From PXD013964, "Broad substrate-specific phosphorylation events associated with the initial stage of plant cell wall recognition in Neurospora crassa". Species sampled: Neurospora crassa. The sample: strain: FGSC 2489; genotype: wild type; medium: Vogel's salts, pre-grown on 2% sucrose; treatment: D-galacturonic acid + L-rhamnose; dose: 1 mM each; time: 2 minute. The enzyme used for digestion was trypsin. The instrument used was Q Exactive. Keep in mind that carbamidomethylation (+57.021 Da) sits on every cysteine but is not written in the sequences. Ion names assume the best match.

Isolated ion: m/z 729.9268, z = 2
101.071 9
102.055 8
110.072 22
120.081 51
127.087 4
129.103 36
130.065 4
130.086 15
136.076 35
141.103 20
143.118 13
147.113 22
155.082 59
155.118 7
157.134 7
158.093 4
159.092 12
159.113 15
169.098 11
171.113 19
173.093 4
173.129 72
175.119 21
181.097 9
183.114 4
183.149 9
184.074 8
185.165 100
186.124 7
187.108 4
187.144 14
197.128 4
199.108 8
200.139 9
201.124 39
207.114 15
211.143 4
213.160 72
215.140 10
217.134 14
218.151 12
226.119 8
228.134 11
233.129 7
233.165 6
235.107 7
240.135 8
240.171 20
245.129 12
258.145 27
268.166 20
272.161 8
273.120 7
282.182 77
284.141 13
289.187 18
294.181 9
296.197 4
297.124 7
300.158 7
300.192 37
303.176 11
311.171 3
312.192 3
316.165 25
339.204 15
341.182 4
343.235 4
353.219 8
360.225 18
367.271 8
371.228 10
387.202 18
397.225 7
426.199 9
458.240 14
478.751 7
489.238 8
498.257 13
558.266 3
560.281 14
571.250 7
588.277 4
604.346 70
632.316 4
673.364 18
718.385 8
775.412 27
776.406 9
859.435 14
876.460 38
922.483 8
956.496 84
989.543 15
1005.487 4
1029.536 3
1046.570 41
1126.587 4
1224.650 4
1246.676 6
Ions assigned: 120.081 imm(F), 129.103 y1-H2O+, 130.086 y1-NH3+, 143.118 internal IG-CO, 147.113 y1+, 171.113 internal IG, 185.165 a2+, 187.144 internal LT-CO, 197.128 internal LT-H2O, 200.139 y2-H2O+, 201.124 y2-NH3+, 213.160 b2+, 215.140 internal LT, 217.134 internal PF-CO, 218.151 y2+, 240.135 internal SIG-H2O, 245.129 internal PF, 258.145 internal SIG, 272.161 y3-NH3+, 273.120 internal TGN, 282.182 b3-H2O+, 289.187 y3+, 300.192 b3+, 316.165 internal PFA, 360.225 y4+, 371.228 internal LSIG, 387.202 internal PFAA, 458.240 internal PFAAA, 604.346 y6+, 718.385 y7+, 775.412 y8+, 859.435 y9-NH3+, 876.460 y9+, 989.543 y10+, 1029.536 y11-NH3+, 1046.570 y11+, 1246.676 y13+
Sequence: VLSIGLTGNPFAAAK
Estimated probability: 90%
Other candidates: none close
Precursor mass error: +10.2 ppm
Bonds covered: 12 of 14
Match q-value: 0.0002
Protein's organism: Neurospora crassa
Precursor neutral mass: 1457.839 Da
Order taken from the database: V1-L2, P10-F11